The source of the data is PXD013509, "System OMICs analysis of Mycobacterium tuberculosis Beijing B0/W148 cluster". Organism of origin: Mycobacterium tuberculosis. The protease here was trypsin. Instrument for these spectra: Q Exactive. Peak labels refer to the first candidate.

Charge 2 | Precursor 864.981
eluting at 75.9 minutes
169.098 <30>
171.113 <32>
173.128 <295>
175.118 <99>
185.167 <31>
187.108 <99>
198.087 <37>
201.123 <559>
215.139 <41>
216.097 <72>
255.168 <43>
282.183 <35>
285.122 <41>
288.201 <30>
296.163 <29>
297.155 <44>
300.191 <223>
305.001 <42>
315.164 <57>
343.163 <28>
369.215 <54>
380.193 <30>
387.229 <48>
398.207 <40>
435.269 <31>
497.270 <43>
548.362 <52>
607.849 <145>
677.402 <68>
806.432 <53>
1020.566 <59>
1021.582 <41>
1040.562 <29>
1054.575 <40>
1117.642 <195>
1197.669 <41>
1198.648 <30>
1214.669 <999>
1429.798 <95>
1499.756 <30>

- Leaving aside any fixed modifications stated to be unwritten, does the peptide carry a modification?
  Nope.

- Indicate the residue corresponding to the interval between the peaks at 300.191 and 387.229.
  With a residue mass of 87.032, serine (S) matches the gap of 87.038.

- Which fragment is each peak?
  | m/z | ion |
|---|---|
| 169.098 | int VS-H2O |
| 173.128 | a2 |
| 175.118 | y1 |
| 187.108 | int VS |
| 198.087 | int SQ-H2O |
| 201.123 | b2 |
| 215.139 | int TL |
| 216.097 | int SQ |
| 282.183 | b3-H2O |
| 288.201 | y2 |
| 297.155 | int VSQ-H2O |
| 300.191 | b3 |
| 315.164 | int VSQ |
| 369.215 | b4-H2O |
| 387.229 | b4 |
| 435.269 | y3 |
| 497.270 | b5-H2O |
| 548.362 | y4 |
| 607.849 | y10^2 |
| 677.402 | y5 |
| 806.432 | y6 |
| 1020.566 | y8 |
| 1117.642 | y9 |
| 1197.669 | y10-NH3 |
| 1214.669 | y10 |

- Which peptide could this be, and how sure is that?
  SLVSQPPTLEELFLR
Certainty: high
Other contenders: none found

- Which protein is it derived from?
  Multidrug efflux system ATP-binding protein Rv1218c (Rv1218c, O86311), residues 280 to 294.